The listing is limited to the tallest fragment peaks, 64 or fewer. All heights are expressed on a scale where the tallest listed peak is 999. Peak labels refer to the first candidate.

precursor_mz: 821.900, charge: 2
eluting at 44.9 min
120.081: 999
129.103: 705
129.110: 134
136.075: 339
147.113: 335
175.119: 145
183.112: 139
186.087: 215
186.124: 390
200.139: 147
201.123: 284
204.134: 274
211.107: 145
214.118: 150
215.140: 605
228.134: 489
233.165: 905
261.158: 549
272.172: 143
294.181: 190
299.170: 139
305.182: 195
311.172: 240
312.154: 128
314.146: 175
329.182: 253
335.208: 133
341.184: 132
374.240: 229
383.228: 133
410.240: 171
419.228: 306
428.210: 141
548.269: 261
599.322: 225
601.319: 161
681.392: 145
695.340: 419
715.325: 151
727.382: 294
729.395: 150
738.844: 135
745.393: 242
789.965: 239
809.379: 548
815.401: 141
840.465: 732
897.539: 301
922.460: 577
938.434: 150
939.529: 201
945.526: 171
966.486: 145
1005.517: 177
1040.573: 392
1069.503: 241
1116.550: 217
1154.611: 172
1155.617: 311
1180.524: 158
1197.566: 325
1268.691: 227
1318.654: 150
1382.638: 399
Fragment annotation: 147.113 y(1), 204.134 y(2), 305.182 y(3), 419.228 y(4), 548.269 y(5), 695.340 y(6), 809.379 y(7), 922.460 y(8), 1069.503 y(9), 1197.566 y(10), 1382.638 y(12), 261.158 b(2), 129.103 y(1)-18, 186.124 y(2)-18, 1180.524 y(10)-17, 233.165 a(2), 299.170 int(IGQ), 314.146 int(GQQ), 120.081 Imm-F
Top hit: FIGQQM(ox)LNFENTGK
Confidence in the match: 0.99
Elemental formula: C72H111N19O23S; Calculated mass: 1641.7821 Da; Explained intensity: 44%; Bond coverage: 11 of 13; Protein's organism: Anaerostipes caccae; Observed mass: 1641.785 Da

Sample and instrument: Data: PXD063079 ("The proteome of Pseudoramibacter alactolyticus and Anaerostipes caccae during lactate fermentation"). Species in the dataset: Anaerostipes caccae and Pseudoramibacter alactolyticus. The sample: material: cells; time: mid-exponential phase. Proteolytic enzyme: trypsin. Acquisition: HCD on Q Exactive.